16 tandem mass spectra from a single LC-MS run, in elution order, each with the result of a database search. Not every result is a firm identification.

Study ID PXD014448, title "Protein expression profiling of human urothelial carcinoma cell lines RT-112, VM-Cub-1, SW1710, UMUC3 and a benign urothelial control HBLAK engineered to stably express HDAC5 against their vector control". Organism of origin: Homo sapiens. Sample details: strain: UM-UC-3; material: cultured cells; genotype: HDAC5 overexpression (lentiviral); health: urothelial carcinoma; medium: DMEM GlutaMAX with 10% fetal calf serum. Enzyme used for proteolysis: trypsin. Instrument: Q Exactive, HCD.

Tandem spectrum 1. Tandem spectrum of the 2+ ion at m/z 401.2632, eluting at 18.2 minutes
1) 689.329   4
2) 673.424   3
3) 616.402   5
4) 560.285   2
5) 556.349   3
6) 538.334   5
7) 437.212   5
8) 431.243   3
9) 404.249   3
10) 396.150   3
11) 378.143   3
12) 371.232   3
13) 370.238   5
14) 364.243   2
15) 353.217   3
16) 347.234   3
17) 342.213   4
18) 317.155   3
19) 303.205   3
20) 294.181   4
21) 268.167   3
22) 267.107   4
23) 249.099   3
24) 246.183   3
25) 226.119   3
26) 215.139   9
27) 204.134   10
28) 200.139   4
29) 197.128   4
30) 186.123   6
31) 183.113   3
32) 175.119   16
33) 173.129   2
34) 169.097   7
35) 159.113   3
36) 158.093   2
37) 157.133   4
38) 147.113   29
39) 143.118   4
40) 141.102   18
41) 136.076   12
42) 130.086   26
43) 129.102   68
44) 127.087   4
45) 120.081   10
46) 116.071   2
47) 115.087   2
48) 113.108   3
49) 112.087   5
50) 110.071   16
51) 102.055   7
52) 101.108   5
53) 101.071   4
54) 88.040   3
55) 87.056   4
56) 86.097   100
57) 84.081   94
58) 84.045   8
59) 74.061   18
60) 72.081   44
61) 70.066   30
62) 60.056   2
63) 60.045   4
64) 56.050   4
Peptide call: [+57.0215]-KGVITVK
Confidence: speculative
Close rivals: K[+57.0215]GVITVK - speculative
The site of the modification is ambiguous.
Ions assigned (top candidate): immonium V = 72.081, immonium T = 74.061, immonium K-NH3 = 84.081, immonium L/I = 86.097, immonium K = 101.108, y1-H2O = 129.102, y1-NH3 = 130.086, y1 = 147.113, b1 = 186.123, b2-NH3 = 226.119, y2 = 246.183, b3 = 342.213, b5-H2O = 538.334, b5 = 556.349, y6 = 616.402

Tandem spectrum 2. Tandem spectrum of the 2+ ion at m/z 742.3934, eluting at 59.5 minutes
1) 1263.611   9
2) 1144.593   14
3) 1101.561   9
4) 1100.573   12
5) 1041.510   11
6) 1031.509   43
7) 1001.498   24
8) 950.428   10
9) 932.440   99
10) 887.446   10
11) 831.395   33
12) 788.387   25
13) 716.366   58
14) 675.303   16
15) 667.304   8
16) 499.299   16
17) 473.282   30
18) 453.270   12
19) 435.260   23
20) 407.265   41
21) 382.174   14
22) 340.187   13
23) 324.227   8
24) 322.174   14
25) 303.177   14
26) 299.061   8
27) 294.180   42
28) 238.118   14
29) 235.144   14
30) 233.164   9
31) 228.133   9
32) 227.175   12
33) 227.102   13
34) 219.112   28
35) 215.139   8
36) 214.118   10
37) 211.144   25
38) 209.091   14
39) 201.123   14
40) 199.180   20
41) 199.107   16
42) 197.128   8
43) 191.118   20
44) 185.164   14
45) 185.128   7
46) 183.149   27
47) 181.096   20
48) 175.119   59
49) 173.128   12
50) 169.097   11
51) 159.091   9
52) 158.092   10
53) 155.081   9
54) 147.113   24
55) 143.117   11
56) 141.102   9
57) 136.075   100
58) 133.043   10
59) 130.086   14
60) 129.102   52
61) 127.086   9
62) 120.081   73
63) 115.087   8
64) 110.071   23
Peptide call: EPLLVTN[+0.9840]GADNALR
Confidence: firm
Theoretical neutral mass: 1482.7678 Da; Mass error: +3.0 ppm; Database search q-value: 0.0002
Ions assigned: y1-NH3 = 158.092, y1 = 175.119, a2 = 199.107, b2-H2O = 209.091, b2 = 227.102, b3-H2O = 322.174, int PLL = 324.227, b3 = 340.187, b4-H2O = 435.260, b4 = 453.270, y4 = 473.282, y7 = 716.366, y8 = 831.395, y9 = 932.440, y10 = 1031.509, y11 = 1144.593

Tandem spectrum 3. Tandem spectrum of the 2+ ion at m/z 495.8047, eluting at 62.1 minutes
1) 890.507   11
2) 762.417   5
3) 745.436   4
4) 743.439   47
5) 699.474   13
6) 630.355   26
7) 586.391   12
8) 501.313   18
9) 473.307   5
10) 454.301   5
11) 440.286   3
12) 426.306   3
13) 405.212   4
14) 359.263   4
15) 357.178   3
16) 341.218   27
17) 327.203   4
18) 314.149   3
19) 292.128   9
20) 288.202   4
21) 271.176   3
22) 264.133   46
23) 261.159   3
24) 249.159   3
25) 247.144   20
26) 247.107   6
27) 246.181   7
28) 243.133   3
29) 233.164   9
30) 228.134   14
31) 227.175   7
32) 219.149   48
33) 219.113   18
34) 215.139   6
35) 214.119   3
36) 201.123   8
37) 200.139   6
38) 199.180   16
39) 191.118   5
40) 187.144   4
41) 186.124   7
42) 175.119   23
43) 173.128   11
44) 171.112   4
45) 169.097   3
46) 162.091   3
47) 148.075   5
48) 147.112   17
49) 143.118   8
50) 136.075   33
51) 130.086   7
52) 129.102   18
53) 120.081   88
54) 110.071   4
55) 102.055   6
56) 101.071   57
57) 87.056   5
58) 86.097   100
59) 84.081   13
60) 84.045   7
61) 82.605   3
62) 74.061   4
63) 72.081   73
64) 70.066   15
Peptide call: [+57.0215]-AYILNLVK
Confidence: fair
Ions assigned: immonium V = 72.081, immonium K-NH3 = 84.081, immonium L/I = 86.097, immonium N = 87.056, a1 = 101.071, y1-H2O = 129.102, y1-NH3 = 130.086, immonium Y = 136.075, y1 = 147.112, int IL-CO = 199.180, int LN-CO = 200.139, int IL = 227.175, int LN = 228.134, y2 = 246.181, a2 = 264.133, b2 = 292.128, int NLV = 327.203, int ILN = 341.218, y3 = 359.263, b3 = 405.212, int LNLV = 440.286, int ILNL = 454.301, y4 = 473.307, y5 = 586.391, y6 = 699.474

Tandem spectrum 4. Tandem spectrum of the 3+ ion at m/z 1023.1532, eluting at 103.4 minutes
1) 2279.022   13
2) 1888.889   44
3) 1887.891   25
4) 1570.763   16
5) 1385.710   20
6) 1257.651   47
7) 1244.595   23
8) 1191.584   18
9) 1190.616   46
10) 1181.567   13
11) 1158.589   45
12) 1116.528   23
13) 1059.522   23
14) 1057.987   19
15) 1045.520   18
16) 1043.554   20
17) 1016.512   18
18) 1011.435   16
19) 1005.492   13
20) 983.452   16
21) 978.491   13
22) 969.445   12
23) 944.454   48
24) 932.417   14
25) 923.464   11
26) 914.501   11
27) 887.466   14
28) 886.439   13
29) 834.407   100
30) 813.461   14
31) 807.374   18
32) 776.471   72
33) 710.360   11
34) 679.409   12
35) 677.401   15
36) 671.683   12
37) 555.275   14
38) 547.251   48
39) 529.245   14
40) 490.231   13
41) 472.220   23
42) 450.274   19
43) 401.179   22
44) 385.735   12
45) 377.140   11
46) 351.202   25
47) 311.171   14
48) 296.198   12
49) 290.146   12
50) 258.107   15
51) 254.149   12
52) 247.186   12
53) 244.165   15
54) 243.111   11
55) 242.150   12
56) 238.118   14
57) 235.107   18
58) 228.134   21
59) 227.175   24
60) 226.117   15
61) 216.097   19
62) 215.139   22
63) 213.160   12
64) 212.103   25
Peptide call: FSFSGNTLVSSSADPEGH[+57.0215]FETPIWIER
Confidence: speculative
Ions assigned: b2 = 235.107, y6 = 813.461, y13²⁺ = 834.407, y7 = 914.501, y8 = 1043.554, y18²⁺ = 1057.987, y9 = 1190.616, y12 = 1570.763

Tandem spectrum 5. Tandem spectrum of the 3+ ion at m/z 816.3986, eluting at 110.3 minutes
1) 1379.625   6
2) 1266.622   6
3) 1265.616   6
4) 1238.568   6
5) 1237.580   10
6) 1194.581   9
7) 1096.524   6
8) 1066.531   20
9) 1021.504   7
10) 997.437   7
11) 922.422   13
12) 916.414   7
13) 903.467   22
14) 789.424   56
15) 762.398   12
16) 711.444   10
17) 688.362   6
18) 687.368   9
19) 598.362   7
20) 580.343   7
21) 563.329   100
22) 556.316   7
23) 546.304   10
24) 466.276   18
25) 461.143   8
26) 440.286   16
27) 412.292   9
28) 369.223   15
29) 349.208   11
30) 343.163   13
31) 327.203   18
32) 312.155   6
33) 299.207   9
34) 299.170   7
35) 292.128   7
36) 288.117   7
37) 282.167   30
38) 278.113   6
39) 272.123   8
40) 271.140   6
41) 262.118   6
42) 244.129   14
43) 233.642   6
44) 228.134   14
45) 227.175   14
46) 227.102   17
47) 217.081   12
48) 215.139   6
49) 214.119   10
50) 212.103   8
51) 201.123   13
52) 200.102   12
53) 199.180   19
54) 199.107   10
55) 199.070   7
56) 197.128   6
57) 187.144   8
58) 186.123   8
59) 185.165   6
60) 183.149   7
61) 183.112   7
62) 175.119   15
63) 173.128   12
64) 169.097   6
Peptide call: M[+15.9949]TTLFC[+57.0215]INVLSEVC[+57.0215]GQDITTK selected as M+1
Confidence: good
Theoretical neutral mass: 2445.1590 Da; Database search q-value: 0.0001
Ions assigned: y3 = 349.208, y6-H2O = 687.368, y6-NH3 = 688.362, y7 = 762.398, y8 = 922.422, b8 = 997.437, y9 = 1021.504, b9 = 1096.524, y11 = 1237.580

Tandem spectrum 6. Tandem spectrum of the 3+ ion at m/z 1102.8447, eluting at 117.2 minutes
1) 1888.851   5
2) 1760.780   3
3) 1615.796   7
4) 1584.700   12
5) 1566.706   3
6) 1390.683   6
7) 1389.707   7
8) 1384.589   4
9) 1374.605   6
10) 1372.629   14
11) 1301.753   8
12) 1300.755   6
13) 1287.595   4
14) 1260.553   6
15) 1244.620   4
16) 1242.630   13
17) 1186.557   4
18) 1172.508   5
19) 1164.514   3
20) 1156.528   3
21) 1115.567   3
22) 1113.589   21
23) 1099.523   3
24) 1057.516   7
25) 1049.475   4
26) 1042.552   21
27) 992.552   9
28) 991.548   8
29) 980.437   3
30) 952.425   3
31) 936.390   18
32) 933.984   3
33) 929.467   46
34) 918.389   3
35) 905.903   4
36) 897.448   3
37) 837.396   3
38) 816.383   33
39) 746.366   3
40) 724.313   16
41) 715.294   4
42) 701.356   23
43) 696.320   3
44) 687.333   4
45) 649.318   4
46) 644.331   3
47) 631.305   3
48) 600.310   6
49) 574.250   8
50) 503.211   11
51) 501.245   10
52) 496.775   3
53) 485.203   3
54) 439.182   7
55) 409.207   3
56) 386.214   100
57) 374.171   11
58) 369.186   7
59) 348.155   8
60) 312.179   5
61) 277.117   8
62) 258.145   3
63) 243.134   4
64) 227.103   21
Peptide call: SSFM[+15.9949]LATQLNPLVEEEQLSSNC[+57.0215]VC[+57.0215]QIHR
Confidence: tentative
Ions assigned: y2 = 312.179, y11²⁺ = 687.333, y5-NH3 = 696.320, y15-NH3²⁺ = 936.390, y18²⁺ = 1099.523, y19²⁺ = 1156.528, y10 = 1260.553, b27²⁺ = 1566.706, y15 = 1888.851

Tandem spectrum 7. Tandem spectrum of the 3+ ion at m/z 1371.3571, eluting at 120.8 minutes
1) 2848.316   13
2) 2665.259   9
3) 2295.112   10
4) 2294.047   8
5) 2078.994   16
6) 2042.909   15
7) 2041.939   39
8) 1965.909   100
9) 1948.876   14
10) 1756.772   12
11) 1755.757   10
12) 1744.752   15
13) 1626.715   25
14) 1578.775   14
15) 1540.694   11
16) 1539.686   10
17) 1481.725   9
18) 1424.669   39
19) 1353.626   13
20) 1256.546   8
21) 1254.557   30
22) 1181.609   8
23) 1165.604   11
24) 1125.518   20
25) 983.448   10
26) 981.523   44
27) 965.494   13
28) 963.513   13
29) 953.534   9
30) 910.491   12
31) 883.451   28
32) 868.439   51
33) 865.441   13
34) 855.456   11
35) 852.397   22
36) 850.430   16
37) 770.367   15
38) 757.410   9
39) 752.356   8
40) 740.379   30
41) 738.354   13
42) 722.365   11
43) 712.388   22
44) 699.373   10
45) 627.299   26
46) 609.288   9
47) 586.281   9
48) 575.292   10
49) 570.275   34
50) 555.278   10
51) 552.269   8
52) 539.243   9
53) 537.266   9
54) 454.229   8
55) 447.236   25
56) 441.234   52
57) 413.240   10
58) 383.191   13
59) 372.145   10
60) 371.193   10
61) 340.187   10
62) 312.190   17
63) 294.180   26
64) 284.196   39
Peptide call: [+57.0215]-IIPTLEEGLQLPSPTATSQLPLESDAVEC[+57.0215]LNYQHYK
Confidence: fair
Ions assigned: b2 = 284.196, int IPT-H2O = 294.180, int IPT = 312.190, int PLE = 340.187, int PTAT = 371.193, int PSPT = 383.191, int PTLE = 441.234, y3 = 447.236, int PSPTA = 454.229, int PSPTAT = 555.278, int PTLEE = 570.275, y4 = 575.292, int PTATSQ = 586.281, int PTLEEG = 627.299, y5 = 738.354, y6 = 852.397, b8 = 910.491, y7 = 965.494, y16²⁺ = 983.448, y8 = 1125.518, y9 = 1254.557, y10 = 1353.626, y11 = 1424.669, y12 = 1539.686, y12 iso1 = 1540.694, y13 = 1626.715, y14 = 1755.757, y14 iso1 = 1756.772, y16-NH3 = 1948.876, y16 = 1965.909, y17 = 2078.994, y19 = 2294.047, y25 = 2848.316

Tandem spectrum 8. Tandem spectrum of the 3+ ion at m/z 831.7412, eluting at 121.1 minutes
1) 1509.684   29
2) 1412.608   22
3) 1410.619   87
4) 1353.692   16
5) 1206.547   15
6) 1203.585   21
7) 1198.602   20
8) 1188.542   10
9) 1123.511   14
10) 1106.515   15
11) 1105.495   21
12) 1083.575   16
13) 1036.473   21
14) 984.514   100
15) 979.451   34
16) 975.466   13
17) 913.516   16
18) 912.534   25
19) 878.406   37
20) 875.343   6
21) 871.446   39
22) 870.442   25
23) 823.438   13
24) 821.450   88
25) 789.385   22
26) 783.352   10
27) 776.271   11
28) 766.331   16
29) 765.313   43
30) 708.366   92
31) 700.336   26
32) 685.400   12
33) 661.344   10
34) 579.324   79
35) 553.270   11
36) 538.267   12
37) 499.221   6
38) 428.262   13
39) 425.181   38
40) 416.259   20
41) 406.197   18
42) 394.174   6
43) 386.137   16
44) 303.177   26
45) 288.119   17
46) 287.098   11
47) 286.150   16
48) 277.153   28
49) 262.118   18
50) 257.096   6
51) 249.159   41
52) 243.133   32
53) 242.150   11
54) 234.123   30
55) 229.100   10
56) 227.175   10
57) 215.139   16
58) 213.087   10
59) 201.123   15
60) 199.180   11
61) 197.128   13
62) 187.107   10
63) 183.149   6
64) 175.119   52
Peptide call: C[+39.9949]LELEHLTGSTADVYLEYIQR
Confidence: fair
Ions assigned: y1 = 175.119, int LT-H2O = 197.128, int LT = 215.139, a2 = 229.100, int IQ = 242.150, int LE = 243.133, int YL-CO = 249.159, b2 = 257.096, int YL = 277.153, y2-NH3 = 286.150, int TAD = 288.119, y2 = 303.177, b3 = 386.137, int YLE = 406.197, y3 = 416.259, b4 = 499.221, y4 = 579.324, y5 = 708.366, y6 = 821.450, b7 = 878.406, b8 = 979.451, y7 = 984.514, b9 = 1036.473, y8 = 1083.575, b10-H2O = 1105.495, b10 = 1123.511, y9 = 1198.602, b11-H2O = 1206.547, b13 = 1410.619, b14 = 1509.684

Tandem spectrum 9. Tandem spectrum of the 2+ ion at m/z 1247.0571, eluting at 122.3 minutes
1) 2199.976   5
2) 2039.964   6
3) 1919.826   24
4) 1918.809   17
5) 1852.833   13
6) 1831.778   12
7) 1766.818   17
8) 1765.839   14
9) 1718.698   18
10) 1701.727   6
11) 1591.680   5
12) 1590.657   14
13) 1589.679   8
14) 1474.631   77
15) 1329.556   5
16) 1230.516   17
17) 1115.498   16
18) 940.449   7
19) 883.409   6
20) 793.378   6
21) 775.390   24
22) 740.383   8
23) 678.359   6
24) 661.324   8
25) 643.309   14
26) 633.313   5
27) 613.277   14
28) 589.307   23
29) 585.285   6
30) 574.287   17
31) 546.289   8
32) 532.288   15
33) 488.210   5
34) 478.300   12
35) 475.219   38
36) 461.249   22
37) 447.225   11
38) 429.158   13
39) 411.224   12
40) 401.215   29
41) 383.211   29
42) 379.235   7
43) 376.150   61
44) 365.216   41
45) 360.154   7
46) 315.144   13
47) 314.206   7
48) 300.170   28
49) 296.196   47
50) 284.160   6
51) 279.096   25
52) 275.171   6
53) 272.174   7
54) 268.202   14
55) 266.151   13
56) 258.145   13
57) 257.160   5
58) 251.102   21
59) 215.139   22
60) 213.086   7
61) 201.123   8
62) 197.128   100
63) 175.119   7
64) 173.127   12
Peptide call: DYPVVSIEDPFDQ[-17.0265]DDWGAWQK
Confidence: speculative
Ions assigned: a2 = 251.102, y2-H2O = 257.160, y2-NH3 = 258.145, y2 = 275.171, b2 = 279.096, int PVV = 296.196, int WGA = 315.144, int DPF = 360.154, b3 = 376.150, a4 = 447.225, y3 = 461.249, b4 = 475.219, y4 = 532.288, a5 = 546.289, b5 = 574.287, y5 = 589.307, b6-H2O = 643.309, b6 = 661.324, y6 = 775.390, y13 = 1590.657, b15 = 1718.698, y16 = 1919.826

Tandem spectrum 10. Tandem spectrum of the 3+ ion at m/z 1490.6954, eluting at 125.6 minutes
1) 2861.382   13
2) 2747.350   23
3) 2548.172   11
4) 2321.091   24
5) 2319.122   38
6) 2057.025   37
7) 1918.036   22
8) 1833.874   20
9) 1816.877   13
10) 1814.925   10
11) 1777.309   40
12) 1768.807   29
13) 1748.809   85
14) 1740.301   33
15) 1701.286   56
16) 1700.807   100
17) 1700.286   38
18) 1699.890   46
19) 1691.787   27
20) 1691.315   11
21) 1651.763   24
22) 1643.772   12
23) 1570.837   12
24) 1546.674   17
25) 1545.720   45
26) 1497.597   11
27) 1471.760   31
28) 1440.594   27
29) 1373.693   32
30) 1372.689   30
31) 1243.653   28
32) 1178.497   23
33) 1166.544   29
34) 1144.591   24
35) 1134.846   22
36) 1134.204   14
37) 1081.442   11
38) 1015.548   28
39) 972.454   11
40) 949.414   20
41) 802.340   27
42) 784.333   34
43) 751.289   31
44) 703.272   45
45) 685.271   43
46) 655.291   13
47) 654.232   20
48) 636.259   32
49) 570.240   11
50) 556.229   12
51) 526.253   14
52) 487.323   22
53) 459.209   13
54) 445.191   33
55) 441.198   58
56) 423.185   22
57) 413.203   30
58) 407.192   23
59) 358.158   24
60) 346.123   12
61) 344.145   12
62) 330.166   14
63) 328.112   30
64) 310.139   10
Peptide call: EESLEDVLGPPPDNDDVVNDFDIEDEVVEVENREENLLK selected as M+2
Confidence: firm
Theoretical neutral mass: 4467.0613 Da; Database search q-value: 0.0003
Ions assigned: int PPD = 310.139, b3-H2O = 328.112, int ESL = 330.166, int EDV = 344.145, b3 = 346.123, int LED = 358.158, int PPPD = 407.192, b4-H2O = 441.198, int SLED = 445.191, b4 = 459.209, y4 = 487.323, b5-H2O = 570.240, int PPPDND = 636.259, int PPDNDD = 654.232, b6-H2O = 685.271, b6 = 703.272, b7-H2O = 784.333, b7 = 802.340, b9 = 972.454, y8 = 1015.548, y9 = 1144.591, b11 = 1166.544, y10 = 1243.653, y11 = 1372.689, y23²⁺ = 1373.693, y12 = 1471.760, y26²⁺ = 1545.720, y13 = 1570.837, y28²⁺ = 1651.763, y29-H2O²⁺ = 1691.315, y29-NH3²⁺ = 1691.787, y14 = 1699.890, y29²⁺ = 1700.286, y30-NH3²⁺ = 1740.301, y30²⁺ = 1748.809, y31-NH3²⁺ = 1768.807, y31²⁺ = 1777.309, y15 = 1814.925, y32²⁺ = 1833.874, y17 = 2057.025, y19 = 2319.122, y21 = 2548.172, y24 = 2861.382

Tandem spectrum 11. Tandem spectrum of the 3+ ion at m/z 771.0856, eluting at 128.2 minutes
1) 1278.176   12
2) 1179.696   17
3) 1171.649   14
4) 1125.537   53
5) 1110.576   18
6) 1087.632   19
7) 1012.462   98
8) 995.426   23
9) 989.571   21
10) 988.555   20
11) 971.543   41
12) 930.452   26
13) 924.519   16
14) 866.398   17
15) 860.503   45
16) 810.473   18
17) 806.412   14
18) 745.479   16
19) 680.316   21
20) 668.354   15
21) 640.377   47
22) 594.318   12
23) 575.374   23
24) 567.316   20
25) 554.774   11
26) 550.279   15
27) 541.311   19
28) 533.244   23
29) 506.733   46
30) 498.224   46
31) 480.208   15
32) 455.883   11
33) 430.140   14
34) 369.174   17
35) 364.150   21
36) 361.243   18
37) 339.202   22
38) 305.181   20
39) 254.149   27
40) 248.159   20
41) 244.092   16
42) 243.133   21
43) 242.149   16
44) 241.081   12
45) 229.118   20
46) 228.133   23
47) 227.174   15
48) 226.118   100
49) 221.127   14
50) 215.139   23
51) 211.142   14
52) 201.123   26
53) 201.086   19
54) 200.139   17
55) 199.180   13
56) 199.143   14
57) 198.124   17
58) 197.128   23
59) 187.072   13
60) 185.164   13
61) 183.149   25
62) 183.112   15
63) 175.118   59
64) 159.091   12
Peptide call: QLNH[+57.0215]FWEIVVQDGITLITK
Confidence: tentative
Close rivals: [+57.0215]-QLNHFWEIVVQDGITLITK - speculative
The site of the modification is ambiguous.
Ions assigned (top candidate): immonium W = 159.091, b2 = 242.149, y2 = 248.159, y3 = 361.243, b7-NH3²⁺ = 498.224, b7²⁺ = 506.733, b4-NH3 = 533.244, y5 = 575.374, b5-NH3 = 680.316, y7 = 745.479, y8 = 860.503, b6-NH3 = 866.398, y9-NH3 = 971.543, y9 = 988.555, b7-NH3 = 995.426, b7 = 1012.462, y10 = 1087.632, b8 = 1125.537

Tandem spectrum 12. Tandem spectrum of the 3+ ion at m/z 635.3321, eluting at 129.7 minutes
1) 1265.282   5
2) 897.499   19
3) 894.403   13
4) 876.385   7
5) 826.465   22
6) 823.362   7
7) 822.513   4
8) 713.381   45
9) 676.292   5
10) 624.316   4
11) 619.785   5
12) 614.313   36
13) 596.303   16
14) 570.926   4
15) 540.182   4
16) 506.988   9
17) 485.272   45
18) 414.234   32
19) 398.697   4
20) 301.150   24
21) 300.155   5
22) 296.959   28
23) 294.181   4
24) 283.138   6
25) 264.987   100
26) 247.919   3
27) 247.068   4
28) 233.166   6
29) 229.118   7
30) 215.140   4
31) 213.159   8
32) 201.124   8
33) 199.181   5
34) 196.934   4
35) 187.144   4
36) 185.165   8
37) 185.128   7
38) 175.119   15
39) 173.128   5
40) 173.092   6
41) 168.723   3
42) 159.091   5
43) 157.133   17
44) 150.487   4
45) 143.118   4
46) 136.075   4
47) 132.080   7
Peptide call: GPGTSFEFALAIVEALN[-17.0265]GK
Confidence: fair
Ions assigned: int AL-CO = 157.133, int AL = 185.128, int IV-CO = 185.165, int VE-CO = 201.124, int IV = 213.159, int VE = 229.118, y3-H2O = 283.138, int VEA = 300.155, y3 = 301.150, y4 = 414.234, y5 = 485.272, y6-H2O = 596.303, y6 = 614.313, b7 = 676.292, y7 = 713.381, b8 = 823.362, y8 = 826.465, b9-H2O = 876.385, b9 = 894.403, y9 = 897.499

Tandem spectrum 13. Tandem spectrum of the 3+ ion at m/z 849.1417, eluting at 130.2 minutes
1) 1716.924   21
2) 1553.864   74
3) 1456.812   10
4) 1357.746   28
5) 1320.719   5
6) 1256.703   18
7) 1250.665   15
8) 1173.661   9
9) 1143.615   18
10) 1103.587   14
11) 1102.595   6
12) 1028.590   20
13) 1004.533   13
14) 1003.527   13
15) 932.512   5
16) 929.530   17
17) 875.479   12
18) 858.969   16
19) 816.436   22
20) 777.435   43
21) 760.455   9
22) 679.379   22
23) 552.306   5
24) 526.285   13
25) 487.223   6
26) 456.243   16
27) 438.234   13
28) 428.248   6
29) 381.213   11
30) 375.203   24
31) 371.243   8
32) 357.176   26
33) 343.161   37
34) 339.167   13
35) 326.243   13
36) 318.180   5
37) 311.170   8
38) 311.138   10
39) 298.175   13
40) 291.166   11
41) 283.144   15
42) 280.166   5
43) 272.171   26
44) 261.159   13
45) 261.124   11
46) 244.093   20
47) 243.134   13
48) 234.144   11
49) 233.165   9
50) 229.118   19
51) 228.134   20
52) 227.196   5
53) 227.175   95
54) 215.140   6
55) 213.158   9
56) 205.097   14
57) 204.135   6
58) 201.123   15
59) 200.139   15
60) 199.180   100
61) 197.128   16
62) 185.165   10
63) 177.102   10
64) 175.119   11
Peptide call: IIVENLFYPVTLDVLHQIFSK[+57.0215]
Confidence: tentative
Close rivals: IIVENLFYPVTLDVLH[+57.0215]QIFSK - speculative
The site of the modification is ambiguous.
Ions assigned (top candidate): int IV-CO = 185.165, int PV = 197.128, a2 = 199.180, int NL-CO = 200.139, int VT = 201.123, y1 = 204.135, int IV = 213.158, int TL = 215.140, b2 = 227.175, int NL = 228.134, int VE = 229.118, int LF-CO = 233.165, int EN = 244.093, int YP = 261.124, int LF = 261.159, int PVT-H2O = 280.166, int FY-CO = 283.144, y2 = 291.166, int PVT = 298.175, int FY = 311.138, b3 = 326.243, int ENL-H2O = 339.167, int VEN = 343.161, int ENL = 357.176, int NLF = 375.203, y3 = 438.234, int IVEN = 456.243, int PVTLD = 526.285, b5-NH3 = 552.306, y5 = 679.379, y13²⁺ = 777.435, y6 = 816.436, y14²⁺ = 858.969, y7 = 929.530, y15²⁺ = 932.512, y8 = 1028.590, y9 = 1143.615, y10 = 1256.703, y11 = 1357.746, y12 = 1456.812, y13 = 1553.864, y14 = 1716.924

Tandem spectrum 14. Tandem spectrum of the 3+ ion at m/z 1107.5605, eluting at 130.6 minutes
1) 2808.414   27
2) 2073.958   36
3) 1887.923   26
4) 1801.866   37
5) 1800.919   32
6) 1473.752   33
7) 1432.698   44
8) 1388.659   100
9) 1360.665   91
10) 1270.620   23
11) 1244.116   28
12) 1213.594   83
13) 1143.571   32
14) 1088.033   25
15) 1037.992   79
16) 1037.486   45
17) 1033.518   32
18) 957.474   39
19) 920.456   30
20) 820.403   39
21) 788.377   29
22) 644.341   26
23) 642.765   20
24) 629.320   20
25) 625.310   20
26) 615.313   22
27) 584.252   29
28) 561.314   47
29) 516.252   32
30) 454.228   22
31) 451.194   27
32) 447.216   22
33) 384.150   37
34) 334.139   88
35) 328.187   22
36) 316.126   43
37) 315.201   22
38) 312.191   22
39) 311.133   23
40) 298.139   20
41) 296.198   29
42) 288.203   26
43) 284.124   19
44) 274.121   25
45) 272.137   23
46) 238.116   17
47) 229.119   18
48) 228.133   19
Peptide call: FEGLC[+57.0215]LLSLLVGESPTELFQQHC[+57.0215]VSWLR selected as M+2
Confidence: firm
Theoretical neutral mass: 3317.6577 Da; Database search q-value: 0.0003
Ions assigned: int LC[+57.0215] = 274.121, y2 = 288.203, b3-H2O = 316.126, b3 = 334.139, b4 = 447.216, y4 = 561.314, y6 = 820.403, b8 = 920.456, y7 = 957.474, y17²⁺ = 1037.486, y17²⁺ iso1 = 1037.992, y19²⁺ = 1143.571, y9 = 1213.594, y10 = 1360.665, y11 = 1473.752, y14 = 1800.919, y15 = 1887.923, y17 = 2073.958

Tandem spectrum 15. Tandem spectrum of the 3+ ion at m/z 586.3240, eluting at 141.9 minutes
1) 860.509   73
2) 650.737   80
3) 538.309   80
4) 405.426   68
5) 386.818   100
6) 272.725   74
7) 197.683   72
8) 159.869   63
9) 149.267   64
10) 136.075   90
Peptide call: no reliable match

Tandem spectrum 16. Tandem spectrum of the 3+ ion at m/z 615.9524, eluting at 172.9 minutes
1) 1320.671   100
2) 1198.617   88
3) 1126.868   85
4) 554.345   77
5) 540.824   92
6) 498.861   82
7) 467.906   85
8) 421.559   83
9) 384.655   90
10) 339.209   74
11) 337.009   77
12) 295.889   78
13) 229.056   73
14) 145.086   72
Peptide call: unknown